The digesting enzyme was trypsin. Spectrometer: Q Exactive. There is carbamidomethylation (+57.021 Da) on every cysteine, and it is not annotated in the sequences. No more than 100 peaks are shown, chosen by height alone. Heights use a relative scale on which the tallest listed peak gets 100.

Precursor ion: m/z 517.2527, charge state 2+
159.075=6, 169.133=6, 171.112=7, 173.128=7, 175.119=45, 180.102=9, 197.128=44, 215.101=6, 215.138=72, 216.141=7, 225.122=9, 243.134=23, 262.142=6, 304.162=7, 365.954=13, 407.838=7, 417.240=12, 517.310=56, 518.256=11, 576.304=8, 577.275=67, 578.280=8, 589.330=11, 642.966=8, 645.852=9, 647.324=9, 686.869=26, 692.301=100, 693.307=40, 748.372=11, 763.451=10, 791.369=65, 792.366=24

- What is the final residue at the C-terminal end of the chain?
  It is arginine (R).

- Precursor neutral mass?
  Using (m/z − 1.00728) × 2, the mass is 1032.491 Da.

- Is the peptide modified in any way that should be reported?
  Negative.

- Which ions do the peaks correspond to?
  175.119 [y1] | 215.101 [int VD] | 215.138 [a2] | 216.141 [a2 isotope] | 225.122 [b2-18] | 243.134 [b2] | 304.162 [y2] | 417.240 [y3] | 577.275 [y4] | 578.280 [y4 isotope] | 692.301 [y5] | 693.307 [y5 isotope] | 791.369 [y6] | 792.366 [y6 isotope]

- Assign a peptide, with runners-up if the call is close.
  ELVDCLER
Reliability: 99%
Lower-ranked matches: none found

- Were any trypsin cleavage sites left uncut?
  No missed cleavages.

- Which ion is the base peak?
  The identity of the m/z 692.301 peak is y5: the last 5 residues (DCLER), charge 1+.